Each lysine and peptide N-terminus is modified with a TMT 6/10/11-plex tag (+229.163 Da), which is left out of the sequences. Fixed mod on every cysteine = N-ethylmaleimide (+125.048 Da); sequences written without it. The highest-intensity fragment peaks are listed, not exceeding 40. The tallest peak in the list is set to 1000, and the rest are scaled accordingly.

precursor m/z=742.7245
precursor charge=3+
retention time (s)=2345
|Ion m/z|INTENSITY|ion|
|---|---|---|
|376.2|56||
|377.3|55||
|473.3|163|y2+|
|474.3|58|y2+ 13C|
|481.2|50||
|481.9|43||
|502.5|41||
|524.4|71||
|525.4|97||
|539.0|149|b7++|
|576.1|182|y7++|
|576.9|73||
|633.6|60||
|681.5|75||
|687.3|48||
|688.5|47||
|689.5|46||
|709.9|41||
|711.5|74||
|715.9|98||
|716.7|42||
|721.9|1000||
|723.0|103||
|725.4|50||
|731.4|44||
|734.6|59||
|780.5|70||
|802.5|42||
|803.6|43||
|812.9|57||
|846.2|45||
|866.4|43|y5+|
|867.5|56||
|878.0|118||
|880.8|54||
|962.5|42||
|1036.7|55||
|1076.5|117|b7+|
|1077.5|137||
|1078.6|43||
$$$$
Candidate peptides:
* RVFITDDFHDMM[Oxidation]PK: 50%
* RVFITDDFHDM[Oxidation]MPK: 50%
Positional isomers that this scan does not fully resolve.
Source protein: Endoplasmin (Hsp90b1, P08113)
Protein positions: 415-428
Measured neutral mass: 2225.152 Da

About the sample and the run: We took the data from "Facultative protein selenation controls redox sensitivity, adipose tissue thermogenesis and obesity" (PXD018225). In terms of species, the sample is from Mus musculus. The enzyme used for digestion was trypsin. Recorded with CID fragmentation (instrument: LTQ Orbitrap Velos). Expect fragment mass errors of up to 0.5 m/z.